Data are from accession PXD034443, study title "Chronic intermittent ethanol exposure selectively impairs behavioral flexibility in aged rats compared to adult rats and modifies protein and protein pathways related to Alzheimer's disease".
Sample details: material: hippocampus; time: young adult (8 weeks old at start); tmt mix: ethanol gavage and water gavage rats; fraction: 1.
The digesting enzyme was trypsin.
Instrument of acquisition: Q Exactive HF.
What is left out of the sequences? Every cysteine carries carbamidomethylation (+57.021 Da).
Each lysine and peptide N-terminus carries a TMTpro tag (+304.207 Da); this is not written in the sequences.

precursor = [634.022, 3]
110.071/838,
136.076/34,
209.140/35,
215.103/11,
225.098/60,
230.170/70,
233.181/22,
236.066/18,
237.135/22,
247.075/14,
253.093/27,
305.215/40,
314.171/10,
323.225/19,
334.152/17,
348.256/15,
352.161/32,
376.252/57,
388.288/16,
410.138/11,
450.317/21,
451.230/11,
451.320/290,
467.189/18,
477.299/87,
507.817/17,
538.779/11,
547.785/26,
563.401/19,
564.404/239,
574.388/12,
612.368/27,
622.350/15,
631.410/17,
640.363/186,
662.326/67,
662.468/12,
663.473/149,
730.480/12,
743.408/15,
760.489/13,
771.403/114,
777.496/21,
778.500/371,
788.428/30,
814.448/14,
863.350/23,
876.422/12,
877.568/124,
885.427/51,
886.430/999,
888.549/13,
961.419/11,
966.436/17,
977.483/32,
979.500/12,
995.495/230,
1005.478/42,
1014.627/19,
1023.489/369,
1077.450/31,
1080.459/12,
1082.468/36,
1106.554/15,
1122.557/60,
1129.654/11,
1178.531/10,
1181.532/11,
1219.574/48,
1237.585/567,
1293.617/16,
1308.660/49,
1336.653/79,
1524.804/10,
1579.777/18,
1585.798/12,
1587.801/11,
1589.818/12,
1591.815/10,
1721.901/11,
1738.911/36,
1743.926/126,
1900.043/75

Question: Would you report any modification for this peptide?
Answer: Modifications to report: none.

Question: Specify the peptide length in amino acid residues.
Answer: Number of residues: 11.

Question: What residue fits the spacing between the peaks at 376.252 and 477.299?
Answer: That is a gap of 101.047, so it matches threonine (T) (residue mass 101.048).

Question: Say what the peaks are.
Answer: imm. H (110.071), imm. Y (136.076), int HV-CO (209.140), int VD (215.103), int DH-CO (225.098), int HV (237.135), int MD (247.075), int DH (253.093), intact tag (305.215), int VDV (314.171), a(1) (348.256), int DHV (352.161), b(1) (376.252), int YMD (410.138), int HVDV (451.230), y(1) (451.320), int DHVD (467.189), b(2) (477.299), y(6)++ (507.817), y(2) (564.404), a(3) (612.368), b(3)-H2O (622.350), b(3) (640.363), y(3) (663.473), a(4) (743.408), y(4)-H2O (760.489), b(4) (771.403), y(4) (778.500), y(5) (877.568), b(5) (886.430), a(6) (995.495), b(6)-H2O (1005.478), y(6) (1014.627), b(6) (1023.489), b(7) (1122.557), y(7) (1129.654), b(8)-H2O (1219.574), b(8) (1237.585), a(9) (1308.660), b(9) (1336.653), y(10) (1524.804), precursor (1900.043)

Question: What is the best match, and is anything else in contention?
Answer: ATYMDHVDVIK - firm

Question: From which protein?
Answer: Outer kinetochore KNL1 complex subunit ZWINT (Zwint, Q8VIL3), residues 123 to 133; it is shared, with other genes numbering 1.